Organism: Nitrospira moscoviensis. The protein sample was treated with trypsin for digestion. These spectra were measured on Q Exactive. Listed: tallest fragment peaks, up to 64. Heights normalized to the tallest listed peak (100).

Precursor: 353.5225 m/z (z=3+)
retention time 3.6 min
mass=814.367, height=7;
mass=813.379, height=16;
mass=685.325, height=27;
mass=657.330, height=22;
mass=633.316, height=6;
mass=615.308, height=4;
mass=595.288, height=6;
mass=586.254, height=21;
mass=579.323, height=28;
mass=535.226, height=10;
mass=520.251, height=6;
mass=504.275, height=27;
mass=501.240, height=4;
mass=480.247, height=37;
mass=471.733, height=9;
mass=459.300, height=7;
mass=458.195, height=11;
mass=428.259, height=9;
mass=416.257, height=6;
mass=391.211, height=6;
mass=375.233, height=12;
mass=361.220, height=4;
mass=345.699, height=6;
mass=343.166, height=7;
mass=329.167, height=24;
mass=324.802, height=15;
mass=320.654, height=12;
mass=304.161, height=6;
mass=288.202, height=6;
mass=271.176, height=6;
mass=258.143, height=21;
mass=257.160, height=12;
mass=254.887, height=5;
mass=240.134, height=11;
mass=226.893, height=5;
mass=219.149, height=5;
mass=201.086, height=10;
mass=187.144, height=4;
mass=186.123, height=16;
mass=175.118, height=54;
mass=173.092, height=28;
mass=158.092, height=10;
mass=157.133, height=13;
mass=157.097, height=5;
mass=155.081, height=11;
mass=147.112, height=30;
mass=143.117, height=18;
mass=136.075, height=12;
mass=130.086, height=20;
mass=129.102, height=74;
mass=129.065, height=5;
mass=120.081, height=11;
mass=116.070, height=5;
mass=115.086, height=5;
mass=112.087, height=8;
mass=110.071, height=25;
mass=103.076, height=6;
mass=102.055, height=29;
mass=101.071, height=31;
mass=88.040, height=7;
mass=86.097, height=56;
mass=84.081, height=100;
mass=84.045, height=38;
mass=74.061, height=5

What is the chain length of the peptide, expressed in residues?
9 amino acid residues.

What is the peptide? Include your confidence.
VGERDQVQK
Match probability: 0.98

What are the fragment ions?
- 147.112: y1
- 74.061: y1++
- 480.247: y8++
- 157.097: b2
- 685.325: b6
- 343.166: b6++
- 130.086: y1-NH3
- 257.160: y2-H2O
- 471.733: y8-NH3++
- 129.102: a2
- 258.143: a3
- 657.330: a6
- 458.195: int. GERD
- 84.045: E-H2O immonium
- 84.081: K-NH3 immonium
- 88.040: D immonium
- 101.071: Q immonium
- 102.055: E immonium
- 112.087: R-NH3 immonium